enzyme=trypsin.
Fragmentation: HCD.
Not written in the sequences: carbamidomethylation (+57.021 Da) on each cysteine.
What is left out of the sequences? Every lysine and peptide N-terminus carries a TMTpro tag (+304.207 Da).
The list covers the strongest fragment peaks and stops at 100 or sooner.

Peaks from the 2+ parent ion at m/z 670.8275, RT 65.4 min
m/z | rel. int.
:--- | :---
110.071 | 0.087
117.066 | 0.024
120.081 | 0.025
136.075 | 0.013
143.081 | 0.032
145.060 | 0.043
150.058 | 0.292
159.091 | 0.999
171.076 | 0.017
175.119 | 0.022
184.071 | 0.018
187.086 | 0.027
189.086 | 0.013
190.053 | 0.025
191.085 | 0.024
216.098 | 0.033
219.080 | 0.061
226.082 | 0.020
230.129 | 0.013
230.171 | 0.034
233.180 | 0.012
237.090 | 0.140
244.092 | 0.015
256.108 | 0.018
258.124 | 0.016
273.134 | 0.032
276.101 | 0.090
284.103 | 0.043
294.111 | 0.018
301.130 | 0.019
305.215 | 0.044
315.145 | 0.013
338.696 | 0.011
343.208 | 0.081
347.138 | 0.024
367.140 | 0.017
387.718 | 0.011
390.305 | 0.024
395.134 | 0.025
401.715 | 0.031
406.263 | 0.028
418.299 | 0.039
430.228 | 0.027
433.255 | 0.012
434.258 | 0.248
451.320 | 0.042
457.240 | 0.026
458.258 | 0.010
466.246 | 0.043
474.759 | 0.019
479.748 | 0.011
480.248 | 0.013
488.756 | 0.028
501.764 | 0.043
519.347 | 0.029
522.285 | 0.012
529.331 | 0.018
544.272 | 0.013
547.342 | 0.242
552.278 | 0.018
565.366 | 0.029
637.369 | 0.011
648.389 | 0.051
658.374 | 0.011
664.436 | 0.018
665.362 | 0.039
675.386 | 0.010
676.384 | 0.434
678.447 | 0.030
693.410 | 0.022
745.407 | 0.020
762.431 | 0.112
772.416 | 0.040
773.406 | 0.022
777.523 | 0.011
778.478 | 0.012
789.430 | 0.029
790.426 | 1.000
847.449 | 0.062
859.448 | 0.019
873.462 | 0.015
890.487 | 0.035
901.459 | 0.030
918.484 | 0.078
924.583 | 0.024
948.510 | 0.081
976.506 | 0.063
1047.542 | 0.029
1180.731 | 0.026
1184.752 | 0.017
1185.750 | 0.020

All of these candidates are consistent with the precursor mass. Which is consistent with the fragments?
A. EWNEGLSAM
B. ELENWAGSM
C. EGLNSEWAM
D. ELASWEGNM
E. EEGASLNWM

Chosen: B (ELENWAGSM). Matched b and y ion counts: 2 for A, 9 for B, 2 for C, 3 for D and 2 for E.

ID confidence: 99%
Fragment matches:
- y1, 150.058
- y2, 237.090
- y3, 294.111
- b1, 434.258
- b2, 547.342
- b3, 676.384
- b4, 790.426
- b5, 976.506
- b6, 1047.542
- y2-H2O, 219.080
- y3-H2O, 276.101
- y4-H2O, 347.138
- b2-H2O, 529.331
- b3-H2O, 658.374
- b4-H2O, 772.416
- b4-NH3, 773.406
- a1, 406.263
- a2, 519.347
- a3, 648.389
- a4, 762.431
- a5, 948.510
- int(GS-CO), 117.066
- int(GS), 145.060
- int(AGS), 216.098
- int(EN-H2O), 226.082
- int(WA-CO), 230.129
- int(EN), 244.092
- int(WA), 258.124
- int(NW-CO), 273.134
- int(NW), 301.130
- int(WAG), 315.145
- imm W, 159.091
- intact tag, 305.215